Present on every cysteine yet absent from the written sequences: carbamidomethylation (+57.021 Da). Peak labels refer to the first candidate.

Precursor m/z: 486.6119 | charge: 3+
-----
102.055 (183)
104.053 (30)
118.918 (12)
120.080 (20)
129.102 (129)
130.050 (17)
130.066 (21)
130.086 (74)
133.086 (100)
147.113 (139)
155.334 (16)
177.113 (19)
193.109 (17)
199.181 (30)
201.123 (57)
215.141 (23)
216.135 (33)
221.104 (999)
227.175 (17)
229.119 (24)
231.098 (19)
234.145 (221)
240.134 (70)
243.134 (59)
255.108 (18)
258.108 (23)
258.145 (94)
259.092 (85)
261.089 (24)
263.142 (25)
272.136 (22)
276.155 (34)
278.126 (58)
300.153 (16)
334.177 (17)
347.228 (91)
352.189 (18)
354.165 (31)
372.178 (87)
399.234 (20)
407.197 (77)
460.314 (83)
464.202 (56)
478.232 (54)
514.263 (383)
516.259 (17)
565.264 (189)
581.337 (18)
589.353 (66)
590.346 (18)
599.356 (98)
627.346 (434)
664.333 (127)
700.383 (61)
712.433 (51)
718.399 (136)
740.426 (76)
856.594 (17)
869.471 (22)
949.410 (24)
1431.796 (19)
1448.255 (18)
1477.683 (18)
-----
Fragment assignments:
y1: 147.113
y2: 234.145
y3: 347.228
y4: 460.314
y5: 589.353
y6: 718.399
b2: 272.136
b4: 514.263
b5: 627.346
b6: 740.426
b7: 869.471
y1-H2O: 129.102
y1-NH3: 130.086
y2-H2O: 216.135
y6-H2O: 700.383
b2-NH3: 255.108
a6: 712.433
internal-IEE-H2O: 354.165
internal-IEE: 372.178
internal-RIE: 399.234
imm. E: 102.055
Putative peptide: DRIELIEELLSK - 99%
Mass error: +0.1 ppm; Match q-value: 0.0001; Protein's organism: Helicobacter pylori; Order not shown by the fragments: D1-R2, I3-E4

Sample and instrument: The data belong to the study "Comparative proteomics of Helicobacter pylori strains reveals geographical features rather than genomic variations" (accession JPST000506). Sample details: organism: Helicobacter pylori. Protease used: trypsin.